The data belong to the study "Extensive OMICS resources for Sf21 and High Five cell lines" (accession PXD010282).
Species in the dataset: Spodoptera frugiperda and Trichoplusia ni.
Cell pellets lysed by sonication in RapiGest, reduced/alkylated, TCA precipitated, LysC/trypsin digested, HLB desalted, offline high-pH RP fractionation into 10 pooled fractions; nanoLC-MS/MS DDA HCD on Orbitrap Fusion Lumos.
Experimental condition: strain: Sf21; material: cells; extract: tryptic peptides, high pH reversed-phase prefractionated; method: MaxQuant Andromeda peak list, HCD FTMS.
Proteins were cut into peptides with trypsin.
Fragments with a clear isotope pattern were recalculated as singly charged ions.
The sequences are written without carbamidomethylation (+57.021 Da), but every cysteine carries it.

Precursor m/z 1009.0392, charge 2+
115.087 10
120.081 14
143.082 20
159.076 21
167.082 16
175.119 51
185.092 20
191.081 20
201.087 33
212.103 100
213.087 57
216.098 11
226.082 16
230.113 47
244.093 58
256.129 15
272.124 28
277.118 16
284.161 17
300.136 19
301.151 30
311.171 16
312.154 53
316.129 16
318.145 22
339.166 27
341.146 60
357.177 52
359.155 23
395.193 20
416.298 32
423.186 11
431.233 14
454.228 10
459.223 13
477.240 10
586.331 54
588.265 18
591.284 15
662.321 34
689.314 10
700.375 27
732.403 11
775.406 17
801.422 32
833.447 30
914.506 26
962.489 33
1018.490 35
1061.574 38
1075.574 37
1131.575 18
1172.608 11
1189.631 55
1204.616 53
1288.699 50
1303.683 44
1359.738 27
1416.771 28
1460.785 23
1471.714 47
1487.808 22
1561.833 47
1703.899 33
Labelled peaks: 175.119 is y1 +R | 586.331 is y5 | 700.375 is y6 +N | 801.422 is y7 +T | 914.506 is y8 +L | 1061.574 is y9 +F | 1189.631 is y10 +Q | 1288.699 is y11 +V | 1359.738 is y12 +A | 1460.785 is y13 +T | 1561.833 is y14 +T | 244.093 is b2 +EN | 357.177 is b3 +L | 1172.608 is y10-NH3 | 226.082 is b2-H2O | 339.166 is b3-H2O | 216.098 is a2 | 284.161 is internal-PSV | 120.081 is Imm-F
Peptide: ENLVTTAVQFLTNPSVQR
How sure: confident, 99%
Mods: none | Chemical formula: C88H145N25O29 | Theoretical neutral mass: 2016.0640 Da | Precursor error: -0.1 ppm | Matched intensity: 34% | Bond coverage: 13 of 17 | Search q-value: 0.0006 | From protein: Peroxisomal membrane protein PEX14 (LOC118269224, A0A2H1VVV1) | Protein positions: 15-32 | Protein's organism: Spodoptera frugiperda | Observed mass: 2016.064 Da